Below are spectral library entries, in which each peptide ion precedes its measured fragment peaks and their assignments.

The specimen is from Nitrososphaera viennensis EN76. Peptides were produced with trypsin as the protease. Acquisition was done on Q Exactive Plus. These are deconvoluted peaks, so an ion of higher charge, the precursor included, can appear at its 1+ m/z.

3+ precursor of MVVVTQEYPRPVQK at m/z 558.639
mz:129.10 int:572 [y1-H2O] / mz:130.09 int:300 [y1-NH3] / mz:158.10 int:3154 / mz:171.15 int:3183 [int. VV-CO] / mz:199.14 int:2198 [int. VV] / mz:202.08 int:639 / mz:203.12 int:9999 [a2] / mz:209.95 int:235 / mz:230.11 int:1326 [int. TQ] / mz:231.12 int:3130 [b2] /
mz:272.44 int:231 / mz:314.14 int:259 / mz:330.53 int:236 / mz:404.36 int:290 / mz:531.29 int:825 / mz:623.33 int:724 [y10^2] / mz:644.37 int:968 / mz:672.87 int:344 [y11^2] / mz:724.45 int:2025 [y6] / mz:771.95 int:284 [y13^2] /
mz:814.48 int:424 / mz:851.52 int:292 / mz:887.51 int:847 [y7] / mz:915.53 int:702 / mz:1016.55 int:1016 [y8] / mz:1212.44 int:274 / mz:1245.67 int:956 [y10]
Match probability: 99%